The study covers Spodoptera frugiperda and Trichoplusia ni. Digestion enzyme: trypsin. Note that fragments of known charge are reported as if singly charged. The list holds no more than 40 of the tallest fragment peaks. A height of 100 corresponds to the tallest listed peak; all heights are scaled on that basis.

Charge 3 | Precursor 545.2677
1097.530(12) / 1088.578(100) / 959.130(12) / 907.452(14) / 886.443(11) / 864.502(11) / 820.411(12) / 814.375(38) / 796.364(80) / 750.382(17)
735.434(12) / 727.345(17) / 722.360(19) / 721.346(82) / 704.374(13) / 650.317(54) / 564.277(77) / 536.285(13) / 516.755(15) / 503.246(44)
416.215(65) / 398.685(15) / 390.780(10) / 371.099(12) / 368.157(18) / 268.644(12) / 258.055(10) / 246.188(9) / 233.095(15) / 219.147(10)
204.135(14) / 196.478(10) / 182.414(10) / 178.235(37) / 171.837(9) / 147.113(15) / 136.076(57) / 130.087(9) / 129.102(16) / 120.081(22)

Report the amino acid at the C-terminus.
It is lysine (K).

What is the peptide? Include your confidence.
HTEPVYSVAFSPDGK
Reliability: confident, 99%
Runners-up: none

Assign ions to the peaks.
120.081 imm. F, 129.102 y1-H2O, 130.087 y1-NH3, 136.076 imm. Y, 147.113 y1, 204.135 y2, 368.157 b3, 398.685 b7-H2O++, 416.215 y4, 503.246 y5, 536.285 a5, 564.277 b5, 650.317 y6, 721.346 y7, 727.345 b6, 796.364 b7-H2O, 814.375 b7, 820.411 y8, 907.452 y9

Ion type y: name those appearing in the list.
y1, y2, y4, y5, y6, y7, y8 and y9.

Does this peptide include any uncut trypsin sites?
It has none.

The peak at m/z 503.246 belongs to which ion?
At m/z 503.246 the ion is y5, which denotes the last 5 residues (SPDGK), charge 1+.

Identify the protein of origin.
F-box-like/WD repeat-containing protein TBL1XR1 (LOC118262406, A0A2H1WVR3, Spodoptera frugiperda), residues 433 to 447; the same sequence is also encoded elsewhere (other genes: 1).